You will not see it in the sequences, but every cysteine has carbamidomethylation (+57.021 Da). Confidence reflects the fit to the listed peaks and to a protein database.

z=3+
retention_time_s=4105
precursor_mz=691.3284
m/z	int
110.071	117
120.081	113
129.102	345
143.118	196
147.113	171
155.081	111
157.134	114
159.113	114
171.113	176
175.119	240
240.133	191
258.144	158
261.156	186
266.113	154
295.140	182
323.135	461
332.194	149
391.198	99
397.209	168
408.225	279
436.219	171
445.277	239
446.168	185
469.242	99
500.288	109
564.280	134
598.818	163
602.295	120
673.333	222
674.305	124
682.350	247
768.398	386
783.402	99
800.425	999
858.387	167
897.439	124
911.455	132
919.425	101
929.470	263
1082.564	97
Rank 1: VASVAACDTDGKEPGNPLDR, very likely
Modifications: only the fixed ones | Calculated monoisotopic mass: 2070.9640 Da | Mass error: -0.3 ppm | Explained intensity: 22% | Backbone bonds with an ion: 7 of 19
Peak assignments:
- y1 +R, 175.119
- y7, 768.398
- y8 +E, 897.439
- y10 +GK, 1082.564
- y16²⁺, 858.387
- b2 +VA, 171.113
- b3 +S, 258.144
- b3-H2O, 240.133
- a2, 143.118

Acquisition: Origin (species): Mus musculus. The digesting enzyme was trypsin. Spectra from Orbitrap Exploris 480, fragmentation method HCD.